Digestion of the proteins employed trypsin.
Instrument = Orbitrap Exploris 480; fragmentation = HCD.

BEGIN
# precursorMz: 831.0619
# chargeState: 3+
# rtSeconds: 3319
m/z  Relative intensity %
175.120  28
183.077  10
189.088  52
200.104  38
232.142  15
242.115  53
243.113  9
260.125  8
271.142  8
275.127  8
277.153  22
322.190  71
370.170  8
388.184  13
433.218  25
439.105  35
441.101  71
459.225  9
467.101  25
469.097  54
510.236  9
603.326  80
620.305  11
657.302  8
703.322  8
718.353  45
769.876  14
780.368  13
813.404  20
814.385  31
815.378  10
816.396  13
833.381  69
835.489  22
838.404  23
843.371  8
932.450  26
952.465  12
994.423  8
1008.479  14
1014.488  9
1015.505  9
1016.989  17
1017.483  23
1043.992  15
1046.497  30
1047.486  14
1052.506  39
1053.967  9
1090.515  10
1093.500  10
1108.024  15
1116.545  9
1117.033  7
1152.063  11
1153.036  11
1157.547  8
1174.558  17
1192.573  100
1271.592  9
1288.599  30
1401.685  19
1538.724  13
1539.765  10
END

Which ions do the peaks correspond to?
175.120: y1+
232.142: y2+
433.218: y4+
603.326: y6+
718.353: y7+
833.381: y8+
932.450: y9+
1046.497: y10+
1174.558: y11+
1288.599: y12+
1401.685: y13+
769.876: y14++
838.404: y15++
952.465: y17++
1016.989: y18++
1052.506: y19++
1116.545: y20++
1152.063: y21++
189.088: b2+
260.125: b3+
388.184: b4+
459.225: b5+
780.368: b14++
815.378: y8-H2O+
1008.479: y18-NH3++
1043.992: y19-NH3++
1108.024: y20-NH3++
242.115: b3-H2O+
370.170: b4-H2O+
200.104: int(AQ)
243.113: int(NQ)
271.142: int(AQA)
275.127: int(HH)
1017.483: y18++ M+1

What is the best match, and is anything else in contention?
STAQAELDHHLNQNVDDGISNGR
Assignment confidence: firm

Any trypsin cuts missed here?
Zero.

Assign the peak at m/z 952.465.
The m/z 952.465 peak is y17++, meaning the last 17 residues (LDHHLNQNVDDGISNGR), charge 2+.

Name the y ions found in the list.
y1, y2, y4, y6, y7, y8, y9, y10, y11, y12, y13, y14, y15, y17, y18, y19, y20 and y21.